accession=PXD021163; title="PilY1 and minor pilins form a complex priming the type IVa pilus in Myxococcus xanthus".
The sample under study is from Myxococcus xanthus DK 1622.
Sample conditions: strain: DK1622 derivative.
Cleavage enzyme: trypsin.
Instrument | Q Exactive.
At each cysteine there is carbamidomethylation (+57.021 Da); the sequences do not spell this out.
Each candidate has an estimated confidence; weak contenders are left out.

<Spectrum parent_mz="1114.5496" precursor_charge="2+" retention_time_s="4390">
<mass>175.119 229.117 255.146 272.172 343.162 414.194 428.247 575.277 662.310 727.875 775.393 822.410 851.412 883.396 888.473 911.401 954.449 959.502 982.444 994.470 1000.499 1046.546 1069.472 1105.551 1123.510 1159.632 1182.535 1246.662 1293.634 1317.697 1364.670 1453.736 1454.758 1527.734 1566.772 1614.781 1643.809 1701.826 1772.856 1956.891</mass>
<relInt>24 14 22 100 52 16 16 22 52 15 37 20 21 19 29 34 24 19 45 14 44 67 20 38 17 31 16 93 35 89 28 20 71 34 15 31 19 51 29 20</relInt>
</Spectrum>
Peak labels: 175.119 is y1, 272.172 is y2, 575.277 is y5, 662.310 is y6, 775.393 is y7, 888.473 is y8, 1046.546 is y10, 1159.632 is y11, 1246.662 is y12, 1317.697 is y13, 1454.758 is y14, 727.875 is y14^2, 1614.781 is y15, 1701.826 is y16, 851.412 is y16^2, 1772.856 is y17, 1000.499 is y19^2, 229.117 is b2, 343.162 is b3, 911.401 is b8, 982.444 is b9, 1069.472 is b10, 255.146 is y2-17, 954.449 is a9, 1105.551 is parent-18^2
Peptide call: LDNLASCHASLSALLSSSEPR
Assignment confidence: very high
Lower-ranked matches: -
Molecular formula: C92H154N28O34S
Precursor mass error: -2.5 ppm
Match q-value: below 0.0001
Precursor neutral mass: 2227.085 Da
Residues whose order the peaks leave open: L1-D2, S12-A13, S17-E19